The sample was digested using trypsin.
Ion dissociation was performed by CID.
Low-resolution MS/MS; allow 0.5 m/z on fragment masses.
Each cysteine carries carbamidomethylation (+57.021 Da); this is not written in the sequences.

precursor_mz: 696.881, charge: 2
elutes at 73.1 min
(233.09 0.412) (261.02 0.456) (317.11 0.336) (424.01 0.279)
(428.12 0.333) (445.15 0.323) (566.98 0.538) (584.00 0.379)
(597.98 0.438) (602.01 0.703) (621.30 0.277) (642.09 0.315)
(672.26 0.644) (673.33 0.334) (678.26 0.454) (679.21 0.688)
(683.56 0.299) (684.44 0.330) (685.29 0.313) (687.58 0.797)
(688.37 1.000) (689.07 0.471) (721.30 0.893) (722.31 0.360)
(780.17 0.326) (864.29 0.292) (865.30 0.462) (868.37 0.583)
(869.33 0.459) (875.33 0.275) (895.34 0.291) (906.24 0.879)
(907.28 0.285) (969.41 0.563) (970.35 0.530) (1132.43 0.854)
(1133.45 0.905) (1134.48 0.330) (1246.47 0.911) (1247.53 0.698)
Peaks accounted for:
| m/z | ion |
|---|---|
| 317.11 | y3 +GIK |
| 445.15 | y4 +Q |
| 721.30 | y6 +YL |
| 868.37 | y7 +F |
| 969.41 | y8 +T |
| 1132.43 | y9 +Y |
| 566.98 | y9²⁺ |
| 261.02 | b2 +LF |
| 424.01 | b3 +Y |
| 672.26 | b5 +TF |
| 1133.45 | b9 |
| 1246.47 | b10 +I |
| 233.09 | a2 |
| 687.58 | parent-H2O²⁺ |
| 673.33 | b5 13C |
| 722.31 | y6 13C |
| 1134.48 | b9 13C |
| 1247.53 | b10 13C |
Potential peptides:
1. LFYTFYLQGIK	99%
Modified residues: none | Calculated monoisotopic mass: 1391.7489 Da | Matched intensity: 51% | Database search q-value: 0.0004 | Observed mass: 1391.747 Da